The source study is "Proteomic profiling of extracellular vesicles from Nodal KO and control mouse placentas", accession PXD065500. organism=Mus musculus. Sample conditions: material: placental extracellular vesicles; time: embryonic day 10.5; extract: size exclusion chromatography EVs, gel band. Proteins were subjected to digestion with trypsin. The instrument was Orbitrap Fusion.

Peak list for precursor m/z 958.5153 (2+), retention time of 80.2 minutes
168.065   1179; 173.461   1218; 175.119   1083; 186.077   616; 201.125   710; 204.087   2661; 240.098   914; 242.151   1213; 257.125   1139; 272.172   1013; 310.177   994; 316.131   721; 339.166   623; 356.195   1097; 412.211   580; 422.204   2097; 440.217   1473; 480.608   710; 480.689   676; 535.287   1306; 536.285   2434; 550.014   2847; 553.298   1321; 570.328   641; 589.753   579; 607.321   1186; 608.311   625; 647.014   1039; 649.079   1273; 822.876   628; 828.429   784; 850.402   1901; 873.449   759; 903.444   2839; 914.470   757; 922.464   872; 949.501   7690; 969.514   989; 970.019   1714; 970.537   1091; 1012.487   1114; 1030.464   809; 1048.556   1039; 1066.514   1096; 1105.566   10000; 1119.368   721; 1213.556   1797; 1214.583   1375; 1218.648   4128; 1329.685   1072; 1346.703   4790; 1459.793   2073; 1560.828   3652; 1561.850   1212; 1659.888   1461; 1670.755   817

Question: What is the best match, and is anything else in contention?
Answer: QQVTLQIGVVNEAPYTR [99%]

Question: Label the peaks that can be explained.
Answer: y1 (175.119), int. VT (201.125), b2-NH3 (240.098), int. LQ (242.151), b2 (257.125), b3-NH3 (339.166), b3 (356.195), y3-NH3 (422.204), b4-NH3 (440.217), y4 (536.285), y10²⁺ (553.298), b5 (570.328), y5 (607.321), y7 (850.402), y9 (1048.556), y10 (1105.566), y11 (1218.648), y12-NH3 (1329.685), y12 (1346.703), y13 (1459.793), y14 (1560.828), y14 13C (1561.850), y15 (1659.888)

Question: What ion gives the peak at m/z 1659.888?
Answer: You are looking at y15 at m/z 1659.888, which corresponds to the last 15 residues (VTLQIGVVNEAPYTR), charge 1+.

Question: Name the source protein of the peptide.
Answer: Desmocollin-2 (Dsc2, P55292), residues 429 to 445.

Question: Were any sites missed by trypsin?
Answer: None present.

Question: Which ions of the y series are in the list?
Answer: y1, y4, y5, y7, y9, y10, y11, y12, y13, y14 and y15.